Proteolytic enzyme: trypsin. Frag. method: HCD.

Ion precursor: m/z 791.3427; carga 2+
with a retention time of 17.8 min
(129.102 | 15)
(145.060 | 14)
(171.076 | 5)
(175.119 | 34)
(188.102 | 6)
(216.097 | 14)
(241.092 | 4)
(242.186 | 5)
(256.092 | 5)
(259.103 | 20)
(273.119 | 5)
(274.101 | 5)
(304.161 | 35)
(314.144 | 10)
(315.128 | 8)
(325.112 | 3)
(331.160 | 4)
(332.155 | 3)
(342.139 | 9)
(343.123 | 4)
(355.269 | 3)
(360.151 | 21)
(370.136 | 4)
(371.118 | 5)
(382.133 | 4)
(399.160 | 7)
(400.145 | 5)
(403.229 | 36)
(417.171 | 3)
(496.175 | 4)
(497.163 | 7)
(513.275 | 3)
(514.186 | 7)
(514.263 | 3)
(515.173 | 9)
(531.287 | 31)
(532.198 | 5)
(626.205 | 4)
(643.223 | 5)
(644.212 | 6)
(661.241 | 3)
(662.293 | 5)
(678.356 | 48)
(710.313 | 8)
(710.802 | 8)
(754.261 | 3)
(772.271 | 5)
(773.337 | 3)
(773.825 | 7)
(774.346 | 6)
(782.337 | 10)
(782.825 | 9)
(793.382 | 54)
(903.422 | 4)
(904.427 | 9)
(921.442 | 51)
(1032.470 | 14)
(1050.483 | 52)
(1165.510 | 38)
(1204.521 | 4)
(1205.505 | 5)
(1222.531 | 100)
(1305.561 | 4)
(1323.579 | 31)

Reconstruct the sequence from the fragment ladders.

Precursor at m/z 791.3427 and 2+, hence neutral mass 1580.671 Da.

In the y series, reading runs from the C-terminus and begins at water plus a proton (19.018):
y1 175.119: +156.101 = R
y2 304.161: +129.042 = E
y3 403.229: +99.068 = V
y4 531.287: +128.058 = Q
y5 678.356: +147.069 = F
y6 793.382: +115.026 = D
y7 921.442: +128.060 = Q
y8 1050.483: +129.041 = E
y9 1165.510: +115.027 = D
y10 1222.531: +57.021 = G
y11 1323.579: +101.048 = T
End of the y ladder to MH+: 258.10 = maybe E + E

Beginning at a proton (1.007), read the b ions from the N-terminus:
b2 145.060: +144.053 = a mass that would fit G + S
b3 259.103: +114.043 = N
b4 360.151: +101.048 = T
b5 417.171: +57.020 = G
b6 532.198: +115.027 = D
b7 661.241: +129.043 = E

Partial sequence: <144.053>NTGDEQDFQVER.

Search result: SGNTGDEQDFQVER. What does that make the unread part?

144.053 = SG (calculated 144.053)
Its calculated mass is 1580.670 Da, and the precursor gives 1580.671.

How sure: very high
Interpreted peaks: y1 at 175.119; y2 at 304.161; y3 at 403.229; y4 at 531.287; y5 at 678.356; y6 at 793.382; y7 at 921.442; y8 at 1050.483; y9 at 1165.510; y10 at 1222.531; y11 at 1323.579; y11^2+ at 662.293; b2 at 145.060; b3 at 259.103; b4 at 360.151; b5 at 417.171; b6 at 532.198; b7 at 661.241; y4-18 at 513.275; y4-17 at 514.263; y7-18 at 903.422; y8-18 at 1032.470; y10-18 at 1204.521; y10-17 at 1205.505; y11-18 at 1305.561; y12-18^2+ at 710.313; y12-17^2+ at 710.802; b3-18 at 241.092; b4-18 at 342.139; b4-17 at 343.123; b5-18 at 399.160; b5-17 at 400.145; b6-18 at 514.186; b6-17 at 515.173; b7-17 at 644.212; b8-17 at 772.271; a4 at 332.155; parent-18^2+ at 782.337; parent-17^2+ at 782.825; NT-28 internal at 188.102; NT internal at 216.097; TGD-18 internal at 256.092; GNT internal at 273.119; TGD internal at 274.101